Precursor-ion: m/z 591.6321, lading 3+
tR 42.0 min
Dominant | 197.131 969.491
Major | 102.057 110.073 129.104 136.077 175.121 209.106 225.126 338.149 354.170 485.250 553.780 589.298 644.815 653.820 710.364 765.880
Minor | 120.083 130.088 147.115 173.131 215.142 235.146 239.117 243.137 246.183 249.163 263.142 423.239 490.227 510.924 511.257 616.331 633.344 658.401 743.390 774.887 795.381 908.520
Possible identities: {"(pyro)-QLELEAHPEGGYYKR": "99%"}
Formula: C80H117N21O25
Calculated monoisotopic mass: 1771.8529 Da
Matched intensity: 74%
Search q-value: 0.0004
Protein match: Cupin domain-containing protein (RAK27_03940, A0AAW9JYM2)
Protein's organism: Carnobacterium maltaromaticum
Annotated peaks:
969.491: y_8
197.131: a_2
653.820: y_11++
710.364: y_12++
110.073: imm H
136.077: imm Y
102.057: imm E
354.170: b_3
225.126: b_2
485.250: y_8++
209.106: internal AH
644.815: y_11-H2O++
553.780: y_9++
589.298: y_10++
338.149: internal EAH
765.880: y_13-H2O++
175.121: y_1
774.887: y_13++
743.390: y_6
243.137: internal LE
215.142: internal LE-CO

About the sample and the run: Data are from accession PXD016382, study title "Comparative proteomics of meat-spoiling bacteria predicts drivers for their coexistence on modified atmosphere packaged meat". The sample: material: bacterial cells; medium: meat simulation medium; time: exponential growth phase. The proteins had been digested by trypsin. Run on Q Exactive HF-X, fragmented with HCD.